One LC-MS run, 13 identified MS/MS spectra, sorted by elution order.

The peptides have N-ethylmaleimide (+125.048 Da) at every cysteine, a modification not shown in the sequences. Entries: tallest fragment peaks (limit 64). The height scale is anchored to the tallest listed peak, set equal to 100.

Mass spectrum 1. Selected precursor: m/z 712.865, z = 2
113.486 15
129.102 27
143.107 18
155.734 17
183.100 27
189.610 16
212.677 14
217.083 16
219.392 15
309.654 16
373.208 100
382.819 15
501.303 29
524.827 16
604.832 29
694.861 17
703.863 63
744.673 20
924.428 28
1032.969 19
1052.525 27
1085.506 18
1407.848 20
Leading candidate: SESTKEYVKPEK
Match confidence: highly likely
Competing matches: nothing close
Elemental formula: C62H101N15O23
Intensity explained: 55%
Measured neutral mass: 1423.715 Da
Stretches of unproven order: S1-E2, S3-V8, P10-K12
Peak labels: y3 (373.208) | y4 (501.303) | y10 2+ (604.832) | b2 (217.083) | b8 (924.428) | b9 (1052.525) | y1-H2O (129.102) | prec-H2O 2+ (703.863)

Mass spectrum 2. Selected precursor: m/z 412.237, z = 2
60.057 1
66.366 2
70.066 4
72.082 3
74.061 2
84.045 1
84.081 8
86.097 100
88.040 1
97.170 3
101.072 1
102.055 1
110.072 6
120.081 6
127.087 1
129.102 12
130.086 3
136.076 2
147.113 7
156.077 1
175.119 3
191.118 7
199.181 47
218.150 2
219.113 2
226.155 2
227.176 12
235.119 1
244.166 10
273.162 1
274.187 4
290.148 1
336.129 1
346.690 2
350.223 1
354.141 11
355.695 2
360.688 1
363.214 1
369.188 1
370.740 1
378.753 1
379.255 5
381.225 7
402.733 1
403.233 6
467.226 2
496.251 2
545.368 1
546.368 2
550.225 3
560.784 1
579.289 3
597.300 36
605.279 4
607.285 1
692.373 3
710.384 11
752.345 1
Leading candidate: LLTDHPK
Match confidence: almost certain
Competing matches: nothing close
Elemental formula: C37H62N10O11
Intensity explained: 82%
Measured neutral mass: 822.459 Da
Stretches of unproven order: none
Peak labels: y1 (147.113) | y2 (244.166) | y3 (381.225) | y4 (496.251) | y5 (597.300) | y6 (710.384) | y6 2+ (355.695) | b2 (227.176) | y1-H2O (129.102) | y1-NH3 (130.086) | y2-H2O (226.155) | y3-H2O (363.214) | y5-H2O (579.289) | y5-H2O 2+ (290.148) | y6-H2O (692.373) | y6-H2O 2+ (346.690) | a2 (199.181) | prec-H2O 2+ (403.233) | int(HP) (235.119) | int(TDH-H2O) (336.129) | int(TDH) (354.141) | int(LTDH) (467.226) | P immonium (70.066) | T immonium (74.061) | K-NH3 immonium (84.081) | L/I immonium (86.097) | D immonium (88.040) | H immonium (110.072)

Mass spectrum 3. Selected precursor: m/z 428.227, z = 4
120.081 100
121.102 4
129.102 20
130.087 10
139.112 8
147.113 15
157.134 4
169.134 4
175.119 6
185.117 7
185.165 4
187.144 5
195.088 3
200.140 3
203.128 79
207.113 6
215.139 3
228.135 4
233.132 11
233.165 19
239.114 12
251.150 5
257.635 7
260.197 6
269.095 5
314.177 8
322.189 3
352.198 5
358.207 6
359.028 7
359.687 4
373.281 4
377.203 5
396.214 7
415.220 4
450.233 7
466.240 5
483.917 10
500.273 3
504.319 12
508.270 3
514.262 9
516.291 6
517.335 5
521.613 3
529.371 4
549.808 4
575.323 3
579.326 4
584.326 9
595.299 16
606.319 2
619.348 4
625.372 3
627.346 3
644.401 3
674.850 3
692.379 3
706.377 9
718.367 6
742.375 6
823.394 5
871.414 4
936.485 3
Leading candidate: FITHLNLEDIHTEK
Match confidence: almost certain
Competing matches: nothing close
Elemental formula: C77H120N20O24
Intensity explained: 43%
Measured neutral mass: 1708.879 Da
Stretches of unproven order: L5-L7, T12-E13
Peak labels: y1 (147.113) | y3 (377.203) | y4 (514.262) | y4 2+ (257.635) | y5 (627.346) | y5 2+ (314.177) | y6 (742.375) | y7 (871.414) | y10 2+ (606.319) | y11 2+ (674.850) | y11 3+ (450.233) | y12 3+ (483.917) | y13 3+ (521.613) | y1-H2O (129.102) | y1-NH3 (130.087) | a2 (233.165) | int(ITH) (352.198) | int(THLN) (466.240) | F immonium (120.081)

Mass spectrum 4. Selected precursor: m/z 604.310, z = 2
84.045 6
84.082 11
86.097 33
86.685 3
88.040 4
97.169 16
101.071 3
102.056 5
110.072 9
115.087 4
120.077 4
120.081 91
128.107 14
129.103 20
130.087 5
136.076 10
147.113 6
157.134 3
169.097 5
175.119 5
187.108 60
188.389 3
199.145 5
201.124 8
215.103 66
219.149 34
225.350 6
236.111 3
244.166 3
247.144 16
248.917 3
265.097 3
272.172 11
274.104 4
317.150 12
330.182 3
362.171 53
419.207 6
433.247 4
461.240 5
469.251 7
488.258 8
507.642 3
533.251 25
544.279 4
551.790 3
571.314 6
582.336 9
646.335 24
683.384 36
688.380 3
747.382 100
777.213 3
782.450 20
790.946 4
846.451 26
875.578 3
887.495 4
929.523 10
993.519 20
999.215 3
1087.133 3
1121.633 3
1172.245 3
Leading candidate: DVFVTLNM(ox)PR
Match confidence: almost certain
Competing matches: nothing close
Elemental formula: C53H86N14O16S
Intensity explained: 77%
Measured neutral mass: 1206.605 Da
Stretches of unproven order: D1-V2
Peak labels: y1 (175.119) | y2 (272.172) | y3 (419.207) | y4 (533.251) | y5 (646.335) | y6 (747.382) | y7 (846.451) | y8 (993.519) | b2 (215.103) | b3 (362.171) | b4 (461.240) | y4-CH4SO (469.251) | y5-CH4SO (582.336) | y6-CH4SO (683.384) | y7-CH4SO (782.450) | y8-CH4SO (929.523) | y8-H2O 2+ (488.258) | b5-H2O (544.279) | a1 (88.040) | a2 (187.108) | a4 (433.247) | int(VT) (201.124) | int(VF-CO) (219.149) | int(VF) (247.144) | L/I immonium (86.097) | F immonium (120.081)

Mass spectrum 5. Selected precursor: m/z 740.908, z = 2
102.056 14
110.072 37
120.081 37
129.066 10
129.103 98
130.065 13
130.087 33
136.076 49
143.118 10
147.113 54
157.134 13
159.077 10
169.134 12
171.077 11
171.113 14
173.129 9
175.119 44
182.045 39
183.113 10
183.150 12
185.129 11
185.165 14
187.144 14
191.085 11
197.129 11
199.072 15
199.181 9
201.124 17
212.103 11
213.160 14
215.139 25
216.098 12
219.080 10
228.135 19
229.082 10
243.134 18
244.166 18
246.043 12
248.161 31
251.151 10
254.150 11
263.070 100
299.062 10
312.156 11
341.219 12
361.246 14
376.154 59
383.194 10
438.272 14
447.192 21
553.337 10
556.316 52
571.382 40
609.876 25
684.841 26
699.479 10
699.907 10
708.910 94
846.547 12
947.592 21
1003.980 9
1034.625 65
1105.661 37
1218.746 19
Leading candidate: DM(ox)LASTFKPILTK
Match confidence: almost certain
Competing matches: nothing close
Elemental formula: C67H113N15O20S
Intensity explained: 54%
Measured neutral mass: 1479.801 Da
Stretches of unproven order: D1-M2, P9-I10
Peak labels: y1 (147.113) | y2 (248.161) | y3 (361.246) | y5 (571.382) | y6 (699.479) | y7 (846.547) | y8 (947.592) | y9 (1034.625) | y10 (1105.661) | y10 2+ (553.337) | y11 (1218.746) | y11 2+ (609.876) | b2 (263.070) | b3 (376.154) | b4 (447.192) | y1-H2O (129.103) | y1-NH3 (130.087) | b2-CH4SO (199.072) | b3-CH4SO (312.156) | b4-CH4SO (383.194) | prec-CH4SO 2+ (708.910) | F immonium (120.081)

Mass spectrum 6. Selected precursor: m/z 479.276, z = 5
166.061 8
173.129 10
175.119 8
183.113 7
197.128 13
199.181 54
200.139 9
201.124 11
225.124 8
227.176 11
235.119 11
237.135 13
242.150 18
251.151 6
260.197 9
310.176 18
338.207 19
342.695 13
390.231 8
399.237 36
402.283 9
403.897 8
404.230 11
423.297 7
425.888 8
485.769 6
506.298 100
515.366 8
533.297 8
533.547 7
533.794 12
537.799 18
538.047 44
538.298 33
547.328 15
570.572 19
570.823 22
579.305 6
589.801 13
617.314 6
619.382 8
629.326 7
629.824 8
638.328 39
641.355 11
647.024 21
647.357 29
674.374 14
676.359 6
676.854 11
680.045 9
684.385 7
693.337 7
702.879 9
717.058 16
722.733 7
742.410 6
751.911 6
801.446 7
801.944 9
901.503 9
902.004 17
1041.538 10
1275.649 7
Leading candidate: IIQVHSLVVKPHEDIHTWLK
Match confidence: almost certain
Competing matches: nothing close
Elemental formula: C112H178N30O28
Intensity explained: 41%
Measured neutral mass: 2391.344 Da
Stretches of unproven order: S6-L7, V9-K10, E13-D14, T17-W18, L19-K20
Peak labels: y2 (260.197) | y4 (547.328) | y5 (684.385) | y5 2+ (342.695) | y6 2+ (399.237) | y8 (1041.538) | y9 2+ (589.801) | y10 (1275.649) | y10 2+ (638.328) | y10 3+ (425.888) | y12 2+ (751.911) | y13 2+ (801.446) | y15 2+ (901.503) | y16 3+ (647.024) | y17 3+ (680.045) | y18 3+ (722.733) | b2 (227.176) | y6-H2O 2+ (390.231) | y10-H2O 2+ (629.326) | b3-NH3 (338.207) | a2 (199.181) | y10-H2O 2+ iso1 (629.824) | y16 3+ iso1 (647.357) | y13 2+ iso1 (801.944) | y15 2+ iso1 (902.004)

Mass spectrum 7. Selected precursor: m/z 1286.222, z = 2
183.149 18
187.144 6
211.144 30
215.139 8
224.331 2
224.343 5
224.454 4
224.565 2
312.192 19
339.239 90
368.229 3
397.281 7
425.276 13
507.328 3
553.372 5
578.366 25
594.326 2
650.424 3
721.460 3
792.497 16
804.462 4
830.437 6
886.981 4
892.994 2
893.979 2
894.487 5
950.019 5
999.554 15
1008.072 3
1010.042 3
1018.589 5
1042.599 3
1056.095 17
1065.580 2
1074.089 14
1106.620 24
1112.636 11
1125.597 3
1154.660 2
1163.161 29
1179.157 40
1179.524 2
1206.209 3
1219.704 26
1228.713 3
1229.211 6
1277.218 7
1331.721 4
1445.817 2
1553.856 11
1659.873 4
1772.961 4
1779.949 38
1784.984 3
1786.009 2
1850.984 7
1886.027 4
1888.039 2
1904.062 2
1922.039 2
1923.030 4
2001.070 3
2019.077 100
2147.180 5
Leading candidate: TLPIKPAAPEPSSRPIESQIVILD
Match confidence: almost certain
Competing matches: nothing close
Elemental formula: C116H195N29O36
Intensity explained: 81%
Measured neutral mass: 2570.429 Da
Stretches of unproven order: T1-L2, P9-E10, P11-R14, P15-E17, S18-V21
Peak labels: y14 (1553.856) | y16 (1779.949) | y17 (1850.984) | y18 (1922.039) | y19 (2019.077) | y19 2+ (1010.042) | y20 (2147.180) | y20 2+ (1074.089) | y22 2+ (1179.157) | b2 (215.139) | b3 (312.192) | b4 (425.276) | b5 (553.372) | b6 (650.424) | b7 (721.460) | b8 (792.497) | b10 (1018.589) | b14 (1445.817) | b17 (1784.984) | b17 2+ (892.994) | b21 2+ (1106.620) | b22 2+ (1163.161) | b23 2+ (1219.704) | y19-H2O (2001.070) | y20-NH3 2+ (1065.580) | a2 (187.144) | a4 (397.281) | prec-H2O 2+ (1277.218) | int(LP-CO) (183.149) | int(LP) (211.144) | int(PIK) (339.239) | int(KPAA) (368.229) | int(PIKPA) (507.328) | int(PIKPAA) (578.366) | y18 iso1 (1923.030)

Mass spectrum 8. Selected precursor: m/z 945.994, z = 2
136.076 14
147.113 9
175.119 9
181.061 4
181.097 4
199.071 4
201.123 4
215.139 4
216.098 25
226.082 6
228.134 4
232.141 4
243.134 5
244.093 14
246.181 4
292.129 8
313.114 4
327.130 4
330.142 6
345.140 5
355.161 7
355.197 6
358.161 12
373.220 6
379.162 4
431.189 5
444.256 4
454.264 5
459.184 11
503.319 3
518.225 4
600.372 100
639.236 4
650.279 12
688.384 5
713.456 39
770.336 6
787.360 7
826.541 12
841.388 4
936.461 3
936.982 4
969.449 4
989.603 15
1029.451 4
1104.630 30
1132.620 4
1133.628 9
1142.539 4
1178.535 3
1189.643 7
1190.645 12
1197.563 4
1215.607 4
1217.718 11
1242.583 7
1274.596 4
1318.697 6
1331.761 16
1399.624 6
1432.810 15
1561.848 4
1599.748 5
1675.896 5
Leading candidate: SQNETNLDYILPGSIVK
Match confidence: almost certain
Competing matches: nothing close
Elemental formula: C83H135N21O29
Intensity explained: 70%
Measured neutral mass: 1889.973 Da
Stretches of unproven order: S1-Q2, G13-I15
Peak labels: y1 (147.113) | y2 (246.181) | y5 (503.319) | y6 (600.372) | y7 (713.456) | y8 (826.541) | y9 (989.603) | y10 (1104.630) | y11 (1217.718) | y12 (1331.761) | y13 (1432.810) | y14 (1561.848) | y15 (1675.896) | b2 (216.098) | b3 (330.142) | b4 (459.184) | b7 (787.360) | b10 (1178.535) | b2-NH3 (199.071) | b3-NH3 (313.114) | b7-NH3 (770.336) | b11-NH3 (1274.596) | a4 (431.189) | prec-H2O 2+ (936.982) | int(SI) (201.123) | int(NE-H2O) (226.082) | int(NL) (228.134) | int(NE) (244.093) | int(NET-H2O) (327.130) | int(NET) (345.140) | int(LPGS) (355.197) | int(PGSIV) (454.264) | Y immonium (136.076)

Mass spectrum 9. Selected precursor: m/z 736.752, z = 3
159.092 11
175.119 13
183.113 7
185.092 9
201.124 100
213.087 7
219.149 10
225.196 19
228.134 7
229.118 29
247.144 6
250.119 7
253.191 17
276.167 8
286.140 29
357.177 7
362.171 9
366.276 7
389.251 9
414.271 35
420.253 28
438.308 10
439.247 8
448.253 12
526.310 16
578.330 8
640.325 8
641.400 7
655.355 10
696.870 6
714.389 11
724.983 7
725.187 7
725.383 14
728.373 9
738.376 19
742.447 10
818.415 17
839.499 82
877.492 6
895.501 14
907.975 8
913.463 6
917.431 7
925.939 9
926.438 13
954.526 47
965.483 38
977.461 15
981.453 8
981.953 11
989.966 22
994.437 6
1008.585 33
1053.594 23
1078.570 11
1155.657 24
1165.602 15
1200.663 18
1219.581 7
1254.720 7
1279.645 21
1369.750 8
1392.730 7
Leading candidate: KPLVQQNSLFVDPTNLPGLK
Match confidence: highly likely
Competing matches: nothing close
Elemental formula: C101H166N26O29
Intensity explained: 38%
Measured neutral mass: 2207.234 Da
Stretches of unproven order: K1-V4, Q5-S8, N15-L16, P17-K20
Peak labels: y4 (414.271) | y6 (641.400) | y7 (742.447) | y8 (839.499) | y8 2+ (420.253) | y9 (954.526) | y10 (1053.594) | y11 (1200.663) | b4 (438.308) | b8 (895.501) | b8 2+ (448.253) | b9 (1008.585) | b10 (1155.657) | b10 2+ (578.330) | b11 (1254.720) | b12 (1369.750) | b8-H2O (877.492) | b8-H2O 2+ (439.247) | int(FVD) (362.171)

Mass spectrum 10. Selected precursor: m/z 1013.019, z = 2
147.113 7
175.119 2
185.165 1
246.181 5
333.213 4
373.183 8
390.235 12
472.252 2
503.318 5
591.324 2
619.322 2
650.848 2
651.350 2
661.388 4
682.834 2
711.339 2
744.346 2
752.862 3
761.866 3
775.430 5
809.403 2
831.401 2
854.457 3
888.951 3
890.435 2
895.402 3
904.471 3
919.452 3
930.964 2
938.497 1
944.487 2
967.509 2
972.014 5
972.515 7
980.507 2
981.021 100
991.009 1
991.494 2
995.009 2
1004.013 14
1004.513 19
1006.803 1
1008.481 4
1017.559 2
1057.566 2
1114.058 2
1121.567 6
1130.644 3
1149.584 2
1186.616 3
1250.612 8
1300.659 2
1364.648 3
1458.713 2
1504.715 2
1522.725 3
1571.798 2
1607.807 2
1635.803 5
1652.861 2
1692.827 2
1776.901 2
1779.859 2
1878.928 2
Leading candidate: RTDVFM(ox)ELLENGTIGSVK
Match confidence: almost certain
Competing matches: nothing close
Elemental formula: C87H145N23O30S
Intensity explained: 85%
Measured neutral mass: 2024.023 Da
Stretches of unproven order: R1-D3, M6-E7
Peak labels: y1 (147.113) | y2 (246.181) | y3 (333.213) | y4 (390.235) | y5 (503.318) | y7 (661.388) | y8 (775.430) | y9 (904.471) | y10 (1017.559) | y11 (1130.644) | y15 (1652.861) | b3 (373.183) | b4 (472.252) | b5 (619.322) | b7 (895.402) | b8 (1008.481) | b9 (1121.567) | b10 (1250.612) | b11 (1364.648) | b11 2+ (682.834) | b12 2+ (711.339) | b13 (1522.725) | b13 2+ (761.866) | b14 (1635.803) | b15 (1692.827) | b16 (1779.859) | b16 2+ (890.435) | b17 (1878.928) | b7-CH4SO (831.401) | b8-CH4SO (944.487) | b9-CH4SO (1057.566) | b10-CH4SO (1186.616) | b11-CH4SO (1300.659) | b13-H2O (1504.715) | b13-H2O 2+ (752.862) | b14-CH4SO (1571.798) | b14-H2O 2+ (809.403) | b17-H2O 2+ (930.964) | a5 (591.324) | a14 (1607.807) | prec-CH4SO 2+ (981.021) | prec-H2O 2+ (1004.013) | prec-NH3 2+ (1004.513)

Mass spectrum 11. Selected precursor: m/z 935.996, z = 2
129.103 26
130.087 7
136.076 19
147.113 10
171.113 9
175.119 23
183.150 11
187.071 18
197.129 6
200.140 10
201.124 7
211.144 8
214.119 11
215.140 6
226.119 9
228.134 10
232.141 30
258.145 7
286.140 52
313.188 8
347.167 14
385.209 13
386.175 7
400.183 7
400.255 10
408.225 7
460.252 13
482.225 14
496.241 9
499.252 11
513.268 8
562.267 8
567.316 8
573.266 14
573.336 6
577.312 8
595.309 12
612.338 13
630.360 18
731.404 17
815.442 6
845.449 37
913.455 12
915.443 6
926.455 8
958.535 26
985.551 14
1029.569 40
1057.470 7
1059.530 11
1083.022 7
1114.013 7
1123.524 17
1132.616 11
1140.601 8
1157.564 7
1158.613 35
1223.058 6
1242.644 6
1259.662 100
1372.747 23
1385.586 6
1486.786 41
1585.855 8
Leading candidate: GEVVNITEALNTGLIDGR
Match confidence: almost certain
Competing matches: nothing close
Elemental formula: C79H135N23O29
Intensity explained: 69%
Measured neutral mass: 1869.977 Da
Stretches of unproven order: G1-E2
Peak labels: y1 (175.119) | y2 (232.141) | y3 (347.167) | y4 (460.252) | y5 (573.336) | y6 (630.360) | y7 (731.404) | y8 (845.449) | y9 (958.535) | y10 (1029.569) | y11 (1158.613) | y12 (1259.662) | y13 (1372.747) | y14 (1486.786) | y15 (1585.855) | b2 (187.071) | b3 (286.140) | b4 (385.209) | b5 (499.252) | b6 (612.338) | b9 (913.455) | b11 (1140.601) | y12-NH3 (1242.644) | b5-NH3 (482.225) | b6-NH3 (595.309) | a3 (258.145) | int(GL) (171.113) | int(IT-H2O) (197.129) | int(NI-CO) (200.140) | int(VN) (214.119) | int(IT) (215.140) | int(NI) (228.134) | int(VVN) (313.188)

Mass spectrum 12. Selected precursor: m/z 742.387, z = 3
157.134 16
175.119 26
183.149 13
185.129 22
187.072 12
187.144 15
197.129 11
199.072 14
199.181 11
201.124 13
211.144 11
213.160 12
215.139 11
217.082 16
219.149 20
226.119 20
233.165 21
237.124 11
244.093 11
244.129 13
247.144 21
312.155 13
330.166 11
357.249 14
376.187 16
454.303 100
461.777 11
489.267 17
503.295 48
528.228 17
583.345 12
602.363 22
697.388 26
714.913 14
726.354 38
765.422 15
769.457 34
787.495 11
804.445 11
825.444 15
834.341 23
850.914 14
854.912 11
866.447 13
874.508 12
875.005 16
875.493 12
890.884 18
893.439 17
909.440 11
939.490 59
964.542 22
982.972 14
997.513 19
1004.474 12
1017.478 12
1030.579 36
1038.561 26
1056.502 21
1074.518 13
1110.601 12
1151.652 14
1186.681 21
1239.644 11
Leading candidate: AATYLLDYYLVNQNEPPIK
Match confidence: almost certain
Competing matches: nothing close
Elemental formula: C104H157N23O31
Intensity explained: 29%
Measured neutral mass: 2224.139 Da
Stretches of unproven order: A1-T3, Y4-Y9, P17-K19
Peak labels: y3 (357.249) | y4 (454.303) | y5 (583.345) | y6 (697.388) | y7 (825.444) | y8 (939.490) | y9 (1038.561) | y10 (1151.652) | b3 (244.129) | b9 (1074.518) | b3-H2O (226.119) | b8-H2O (893.439) | b9-H2O (1056.502)

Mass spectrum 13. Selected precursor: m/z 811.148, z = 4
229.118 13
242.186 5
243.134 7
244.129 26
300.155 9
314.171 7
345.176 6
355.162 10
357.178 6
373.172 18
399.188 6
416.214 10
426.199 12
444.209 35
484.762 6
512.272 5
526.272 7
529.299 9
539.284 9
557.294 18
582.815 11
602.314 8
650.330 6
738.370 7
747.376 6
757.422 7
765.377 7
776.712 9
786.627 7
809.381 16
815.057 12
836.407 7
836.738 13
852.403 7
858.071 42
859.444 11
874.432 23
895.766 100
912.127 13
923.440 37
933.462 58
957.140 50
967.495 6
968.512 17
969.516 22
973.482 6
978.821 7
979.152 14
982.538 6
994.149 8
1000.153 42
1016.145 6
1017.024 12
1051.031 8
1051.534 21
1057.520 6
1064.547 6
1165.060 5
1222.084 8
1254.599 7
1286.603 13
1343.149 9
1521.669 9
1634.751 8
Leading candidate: SGVEAIIEDDVTSRFEAEELKSWNM(ox)LTR
Match confidence: almost certain
Competing matches: nothing close
Elemental formula: C139H221N37O50S
Intensity explained: 72%
Measured neutral mass: 3240.563 Da
Stretches of unproven order: S1-V3, T12-E16, A17-E19, N24-R28
Peak labels: y5 (650.330) | y6 (836.407) | y7 (923.440) | y8 (1051.534) | y8 2+ (526.272) | y9 2+ (582.815) | y12 2+ (747.376) | y17 2+ (1057.520) | y18 3+ (738.370) | y19 3+ (776.712) | y20 2+ (1222.084) | y20 3+ (815.057) | y21 2+ (1286.603) | y21 3+ (858.071) | y22 2+ (1343.149) | y22 3+ (895.766) | y23 3+ (933.462) | y24 3+ (957.140) | y25 3+ (1000.153) | b3 (244.129) | b4 (373.172) | b5 (444.209) | b6 (557.294) | y7-CH4SO (859.444) | y21-CH4SO 2+ (1254.599) | b4-H2O (355.162) | b5-H2O (426.199) | b6-H2O (539.284) | a4 (345.176) | a5 (416.214) | a6 (529.299) | int(VE) (229.118) | int(LK) (242.186) | int(IE) (243.134) | int(VEA) (300.155) | int(EAI) (314.171) | int(GVEA) (357.178)

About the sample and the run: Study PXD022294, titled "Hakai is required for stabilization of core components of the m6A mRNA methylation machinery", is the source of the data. Taxon: Drosophila melanogaster. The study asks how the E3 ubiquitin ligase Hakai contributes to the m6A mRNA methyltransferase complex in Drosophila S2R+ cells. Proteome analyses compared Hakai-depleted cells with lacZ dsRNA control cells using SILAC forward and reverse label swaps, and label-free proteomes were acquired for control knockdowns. Sample conditions: strain: S2R+; material: cells; genotype: control knockdown (lacZ dsRNA). The proteins underwent trypsin digestion. Setup: Q Exactive Plus, HCD.